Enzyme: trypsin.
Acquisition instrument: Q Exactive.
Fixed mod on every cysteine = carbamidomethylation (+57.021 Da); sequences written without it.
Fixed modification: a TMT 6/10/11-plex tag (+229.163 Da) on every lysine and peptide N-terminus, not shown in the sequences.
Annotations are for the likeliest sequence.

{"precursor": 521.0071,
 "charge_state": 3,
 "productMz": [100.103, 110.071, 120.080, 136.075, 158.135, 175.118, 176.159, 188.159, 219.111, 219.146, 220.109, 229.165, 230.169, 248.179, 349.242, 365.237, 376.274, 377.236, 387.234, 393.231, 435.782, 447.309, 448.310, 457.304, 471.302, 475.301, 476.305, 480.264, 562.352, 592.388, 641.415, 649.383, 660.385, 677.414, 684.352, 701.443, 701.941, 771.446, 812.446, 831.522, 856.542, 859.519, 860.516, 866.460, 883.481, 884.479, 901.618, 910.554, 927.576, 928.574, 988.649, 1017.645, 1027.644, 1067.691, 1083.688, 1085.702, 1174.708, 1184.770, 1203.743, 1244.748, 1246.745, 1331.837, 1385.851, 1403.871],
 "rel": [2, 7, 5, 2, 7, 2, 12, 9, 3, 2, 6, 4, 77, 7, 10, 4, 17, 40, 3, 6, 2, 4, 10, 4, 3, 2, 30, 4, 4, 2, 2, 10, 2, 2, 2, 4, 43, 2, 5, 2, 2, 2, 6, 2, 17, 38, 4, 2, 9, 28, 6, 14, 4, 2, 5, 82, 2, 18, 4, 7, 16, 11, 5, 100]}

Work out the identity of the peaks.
{"y1 +K": 376.274, "y2 +A": 447.309, "y4 +KP": 901.618, "y5 +S": 988.649, "y6 +P": 1085.702, "y7 +V": 1184.770, "b1 +F": 377.236, "b2 +V": 476.305, "b4 +PS": 660.385, "b5 +K": 1017.645, "y6-H2O": 1067.691, "a1": 349.242, "a2": 448.310, "int(VPSK)": 641.415, "imm(F)": 120.080, "cleaved tag": 230.169}

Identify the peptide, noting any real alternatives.
FVPSKPAK - 0.99

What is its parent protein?
Carboxylic ester hydrolase (NEMVEDRAFT_v1g191125, A7SLM2), residues 71 to 78; it is shared, with other genes numbering 2.

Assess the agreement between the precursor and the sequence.
m/z calculated: 521.0075. Resulting error: -0.8 ppm.

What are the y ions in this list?
y1, y2, y4, y5, y6 and y7.